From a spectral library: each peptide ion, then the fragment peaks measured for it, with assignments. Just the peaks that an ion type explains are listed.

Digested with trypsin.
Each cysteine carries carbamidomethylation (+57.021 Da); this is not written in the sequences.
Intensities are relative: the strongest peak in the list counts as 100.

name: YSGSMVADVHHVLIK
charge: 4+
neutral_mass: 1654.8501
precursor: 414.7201
mz_array: [129.103,130.087,136.076,147.113,214.084,223.108,232.093,242.186,260.197,286.141,373.281,373.738,377.145,395.156,423.198,423.274,487.281,508.189,516.305,609.409,746.461]
intensity_array: [74,63,100,83,7,22,6,25,38,6,20,31,29,24,11,23,13,22,23,43,12]
ann: ["y1-18","y1-17","Imm-Y","y1","internal SGS-18","a2","internal SGS","y2-18","y2","internal VAD","y3","y6^2+","b4-18","b4","internal ADVH","y7^2+","internal HHVL","b5-18","y9^2+","y5","y6"]
Conf.: 99%